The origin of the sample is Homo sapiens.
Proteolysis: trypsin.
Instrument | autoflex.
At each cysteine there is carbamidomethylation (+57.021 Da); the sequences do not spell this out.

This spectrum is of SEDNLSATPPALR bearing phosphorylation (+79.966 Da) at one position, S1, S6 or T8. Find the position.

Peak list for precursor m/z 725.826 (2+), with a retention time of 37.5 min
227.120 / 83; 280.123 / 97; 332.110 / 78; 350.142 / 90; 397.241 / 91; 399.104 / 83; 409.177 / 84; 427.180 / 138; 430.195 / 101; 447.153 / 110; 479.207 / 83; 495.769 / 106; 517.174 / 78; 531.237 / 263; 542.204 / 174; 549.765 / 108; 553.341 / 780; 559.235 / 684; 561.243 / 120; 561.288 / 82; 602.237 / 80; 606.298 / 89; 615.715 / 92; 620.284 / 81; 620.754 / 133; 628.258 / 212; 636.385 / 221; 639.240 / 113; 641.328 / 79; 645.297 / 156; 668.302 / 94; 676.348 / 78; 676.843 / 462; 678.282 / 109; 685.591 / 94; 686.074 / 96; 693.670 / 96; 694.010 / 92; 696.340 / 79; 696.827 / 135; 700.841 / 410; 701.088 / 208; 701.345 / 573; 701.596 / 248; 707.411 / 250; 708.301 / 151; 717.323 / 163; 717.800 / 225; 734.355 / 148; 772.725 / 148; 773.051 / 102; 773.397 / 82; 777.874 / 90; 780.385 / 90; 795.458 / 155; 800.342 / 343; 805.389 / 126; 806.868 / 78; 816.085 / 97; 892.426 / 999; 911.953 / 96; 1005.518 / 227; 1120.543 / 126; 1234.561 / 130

T8 fits y6 at 734.355 and y7 at 805.389; the alternative, S6, fails to. Localization to T8 is in line with b5 at 559.235, y8 at 892.426 and y9 at 1005.518; localization to S1 is not. It sits on T8: SEDNLSAT(ph)PPALR.

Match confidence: confident, 99%
Marked peaks: b3 (332.110), a5 (531.237), b5-NH3 (542.204), y5 (553.341), b5 (559.235), b6-H2O (628.258), y6-H3PO4 (636.385), precursor-H3PO4++ (676.843), y7-H3PO4 (707.411), precursor-NH3++ (717.323), y6 (734.355), b8-H3PO4 (800.342), y7 (805.389), y8 (892.426), y9 (1005.518), y11 (1234.561)